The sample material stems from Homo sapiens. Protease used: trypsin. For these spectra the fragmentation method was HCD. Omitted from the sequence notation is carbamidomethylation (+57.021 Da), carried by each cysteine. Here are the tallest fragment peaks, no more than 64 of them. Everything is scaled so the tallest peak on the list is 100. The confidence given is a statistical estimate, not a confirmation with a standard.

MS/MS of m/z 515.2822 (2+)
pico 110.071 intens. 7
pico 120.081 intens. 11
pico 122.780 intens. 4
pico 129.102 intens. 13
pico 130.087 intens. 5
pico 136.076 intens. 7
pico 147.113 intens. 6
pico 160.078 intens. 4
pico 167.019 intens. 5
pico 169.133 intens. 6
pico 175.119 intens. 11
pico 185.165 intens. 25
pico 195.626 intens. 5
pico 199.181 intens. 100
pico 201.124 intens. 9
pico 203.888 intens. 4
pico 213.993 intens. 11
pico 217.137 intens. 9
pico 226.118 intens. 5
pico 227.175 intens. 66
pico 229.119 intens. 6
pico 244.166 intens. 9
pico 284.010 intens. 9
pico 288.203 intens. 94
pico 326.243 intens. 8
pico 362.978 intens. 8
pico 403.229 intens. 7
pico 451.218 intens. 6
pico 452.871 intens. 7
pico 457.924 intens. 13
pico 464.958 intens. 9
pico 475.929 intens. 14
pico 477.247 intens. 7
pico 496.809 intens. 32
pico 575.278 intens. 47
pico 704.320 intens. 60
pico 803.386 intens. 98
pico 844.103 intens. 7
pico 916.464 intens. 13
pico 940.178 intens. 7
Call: LLVEGDN[+0.9840]LR
Probability: 0.99
Also possible: none close
Molecular formula: C44H76N12O16
Theoretical neutral mass: 1028.5502 Da
Precursor mass error: -0.4 ppm
Explained intensity: 67%
Bond coverage: 7 of 8
Source protein: DNA-directed RNA polymerase III subunit RPC1 (POLR3A, O14802)
Species: Homo sapiens
Fragment annotation: y1+ 175.119 | y2+ 288.203 | y3+ 403.229 | y5+ 575.278 | y6+ 704.320 | y7+ 803.386 | y8+ 916.464 | b2+ 227.175 | b3+ 326.243 | a2+ 199.181 | internal VE-CO 201.124 | internal VE 229.119